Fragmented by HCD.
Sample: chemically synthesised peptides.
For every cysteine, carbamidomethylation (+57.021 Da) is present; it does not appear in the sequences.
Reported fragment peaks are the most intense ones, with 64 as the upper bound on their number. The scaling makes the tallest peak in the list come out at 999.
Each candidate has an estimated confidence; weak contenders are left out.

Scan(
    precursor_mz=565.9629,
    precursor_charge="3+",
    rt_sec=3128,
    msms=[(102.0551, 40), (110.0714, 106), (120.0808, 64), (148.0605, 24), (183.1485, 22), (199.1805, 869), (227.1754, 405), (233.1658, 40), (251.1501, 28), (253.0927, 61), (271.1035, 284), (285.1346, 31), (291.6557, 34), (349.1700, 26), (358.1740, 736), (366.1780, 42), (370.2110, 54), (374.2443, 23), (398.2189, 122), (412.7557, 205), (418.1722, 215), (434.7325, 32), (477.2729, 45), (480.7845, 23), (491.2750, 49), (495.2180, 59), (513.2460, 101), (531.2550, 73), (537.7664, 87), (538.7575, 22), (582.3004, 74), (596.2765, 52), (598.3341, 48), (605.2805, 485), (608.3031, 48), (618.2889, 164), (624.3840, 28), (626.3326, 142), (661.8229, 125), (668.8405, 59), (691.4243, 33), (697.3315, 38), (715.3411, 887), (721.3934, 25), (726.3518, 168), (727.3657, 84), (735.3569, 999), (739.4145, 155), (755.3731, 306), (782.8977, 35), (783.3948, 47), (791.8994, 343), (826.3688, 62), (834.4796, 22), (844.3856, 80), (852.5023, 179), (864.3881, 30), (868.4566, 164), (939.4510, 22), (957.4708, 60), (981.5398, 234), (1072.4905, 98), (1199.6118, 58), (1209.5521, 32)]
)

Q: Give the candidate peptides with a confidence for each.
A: LLFLHDIEPSIFHD - confident

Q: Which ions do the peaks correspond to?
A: 102.0551 = Imm-E | 110.0714 = Imm-H | 120.0808 = Imm-F | 199.1805 = a2 | 227.1754 = b2 | 251.1501 = internal LH | 253.0927 = y2-18 | 271.1035 = y2 | 285.1346 = internal FH | 349.1700 = y6-18^2 | 358.1740 = y6^2 | 366.1780 = internal LHD | 370.2110 = b6^2 | 374.2443 = b3 | 398.2189 = internal FLH | 418.1722 = y3 | 491.2750 = b8^2 | 495.2180 = internal HDIE | 513.2460 = y4-18 | 531.2550 = y4 | 582.3004 = internal PSIFH | 596.2765 = y10-18^2 | 605.2805 = y10^2 | 618.2889 = y5 | 624.3840 = b5 | 661.8229 = y11^2 | 697.3315 = y6-18 | 715.3411 = y6 | 726.3518 = y12-18^2 | 735.3569 = y12^2 | 739.4145 = b6 | 782.8977 = y13-18^2 | 783.3948 = y13-18^2 13C | 791.8994 = y13^2 | 826.3688 = y7-18 | 834.4796 = b7-18 | 844.3856 = y7 | 852.5023 = b7 | 939.4510 = y8-18 | 957.4708 = y8 | 981.5398 = b8 | 1072.4905 = y9 | 1209.5521 = y10

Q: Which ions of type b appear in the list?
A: b2, b3, b5, b6, b7 and b8.